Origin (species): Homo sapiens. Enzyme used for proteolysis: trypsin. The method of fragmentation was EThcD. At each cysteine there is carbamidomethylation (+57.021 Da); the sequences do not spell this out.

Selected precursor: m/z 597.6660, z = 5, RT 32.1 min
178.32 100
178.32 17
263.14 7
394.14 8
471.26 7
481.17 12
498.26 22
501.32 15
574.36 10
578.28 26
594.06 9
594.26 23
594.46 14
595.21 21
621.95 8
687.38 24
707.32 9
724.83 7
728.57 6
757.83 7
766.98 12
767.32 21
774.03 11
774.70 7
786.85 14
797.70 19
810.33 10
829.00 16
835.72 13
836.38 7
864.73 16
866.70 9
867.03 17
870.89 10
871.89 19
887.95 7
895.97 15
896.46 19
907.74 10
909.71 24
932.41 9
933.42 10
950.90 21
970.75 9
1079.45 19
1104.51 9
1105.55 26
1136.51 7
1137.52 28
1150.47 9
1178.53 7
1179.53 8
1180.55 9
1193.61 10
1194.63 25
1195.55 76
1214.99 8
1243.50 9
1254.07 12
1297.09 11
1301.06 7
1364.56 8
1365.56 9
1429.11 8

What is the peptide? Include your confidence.
SCESNSPFPVHPGTPECCTHEGLEKK
Assignment confidence: confident

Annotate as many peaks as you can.
394.14 c(3); 471.26 y(8)²⁺; 481.17 c(4); 501.32 z(4); 574.36 y(5); 594.06 parent-H2O⁵⁺; 594.26 parent-NH3⁵⁺; 594.46 parent-NH3⁵⁺ iso1; 595.21 c(5); 621.95 z(16)³⁺; 687.38 z(6); 707.32 c(13)²⁺; 757.83 c(14)²⁺; 766.98 c(20)³⁺; 767.32 c(20)³⁺ iso1; 774.03 y(20)³⁺; 786.85 z(13)²⁺; 797.70 z(21)³⁺; 829.00 c(22)³⁺; 835.72 z(22)³⁺; 864.73 z(23)³⁺; 866.70 c(23)³⁺; 867.03 c(23)³⁺ iso1; 870.89 c(16)²⁺; 871.89 y(15)²⁺; 907.74 z(24)³⁺; 909.71 c(24)³⁺; 932.41 z(16)²⁺; 950.90 c(17)²⁺; 1195.55 y(21)-NH3²⁺

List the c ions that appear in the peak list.
c3, c4, c5, c13, c14, c16, c17, c20, c22, c23 and c24.

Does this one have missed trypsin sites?
1 (after K25).

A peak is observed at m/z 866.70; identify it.
The signal at m/z 866.70 is annotated c(23)³⁺: the first 23 residues (SCESNSPFPVHPGTPECCTHEGL), charge 3+.